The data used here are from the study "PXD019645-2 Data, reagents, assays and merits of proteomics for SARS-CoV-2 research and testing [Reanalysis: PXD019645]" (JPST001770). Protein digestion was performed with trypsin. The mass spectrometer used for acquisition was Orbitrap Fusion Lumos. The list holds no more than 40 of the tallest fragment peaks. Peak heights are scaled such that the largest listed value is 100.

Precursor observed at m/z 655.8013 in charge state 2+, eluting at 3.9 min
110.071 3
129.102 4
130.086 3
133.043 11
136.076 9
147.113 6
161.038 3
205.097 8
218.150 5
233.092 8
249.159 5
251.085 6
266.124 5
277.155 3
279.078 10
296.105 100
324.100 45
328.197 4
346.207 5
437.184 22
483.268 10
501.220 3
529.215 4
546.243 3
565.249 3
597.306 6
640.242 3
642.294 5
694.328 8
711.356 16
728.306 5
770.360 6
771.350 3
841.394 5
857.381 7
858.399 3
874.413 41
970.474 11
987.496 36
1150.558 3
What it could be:
* C[Carbamidomethyl]YLYNNHQAK: 0.99
Matched intensity: 83%
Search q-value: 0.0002
Precursor neutral mass: 1309.588 Da
Stretches of unproven order: none
Fragment matches:
147.113: y1
218.150: y2
346.207: y3
483.268: y4
597.306: y5
711.356: y6
874.413: y7
987.496: y8
1150.558: y9
324.100: b2
437.184: b3
129.102: y1-H2O
130.086: y1-NH3
328.197: y3-H2O
694.328: y6-NH3
857.381: y7-NH3
970.474: y8-NH3
133.043: a1
296.105: a2
249.159: internal YL-CO
266.124: internal HQ
277.155: internal YL
529.215: internal YNNH
110.071: immonium H
136.076: immonium Y